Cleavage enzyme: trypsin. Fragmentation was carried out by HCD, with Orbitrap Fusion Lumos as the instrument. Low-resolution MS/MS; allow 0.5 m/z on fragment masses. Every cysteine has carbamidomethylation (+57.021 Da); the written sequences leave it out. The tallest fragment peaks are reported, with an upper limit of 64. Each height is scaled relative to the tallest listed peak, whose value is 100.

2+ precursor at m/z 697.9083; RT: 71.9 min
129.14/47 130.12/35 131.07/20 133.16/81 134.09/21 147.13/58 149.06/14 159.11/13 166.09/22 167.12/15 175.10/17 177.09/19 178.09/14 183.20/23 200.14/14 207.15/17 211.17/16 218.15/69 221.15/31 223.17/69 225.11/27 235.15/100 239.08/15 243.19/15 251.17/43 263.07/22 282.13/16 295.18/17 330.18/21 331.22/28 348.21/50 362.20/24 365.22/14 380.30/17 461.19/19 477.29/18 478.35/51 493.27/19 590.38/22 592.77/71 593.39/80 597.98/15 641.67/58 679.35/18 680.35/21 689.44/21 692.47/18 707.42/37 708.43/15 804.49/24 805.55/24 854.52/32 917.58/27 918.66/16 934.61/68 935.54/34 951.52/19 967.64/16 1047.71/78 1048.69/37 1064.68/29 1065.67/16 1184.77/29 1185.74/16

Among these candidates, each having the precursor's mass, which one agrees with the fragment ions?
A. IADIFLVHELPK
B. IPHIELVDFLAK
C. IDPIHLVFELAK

Answer: B
Matched b and y ions: 3 for A, 18 for B and 8 for C.

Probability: 0.99
Marked peaks: y1-H2O 129.14; y1 147.13; a2 183.20; y2-H2O 200.14; b2 211.17; y2 218.15; b3-H2O 330.18; y3 331.22; b3 348.21; b4 461.19; y4 478.35; b5 590.38; y10^2+ 592.77; y5 593.39; y11^2+ 641.67; y6 692.47; b8 917.58; b8 iso1 918.66; y8 934.61; y8 iso1 935.54; y9 1047.71; y9 iso1 1048.69; b9 1064.68; b9 iso1 1065.67; y10 1184.77; y10 iso1 1185.74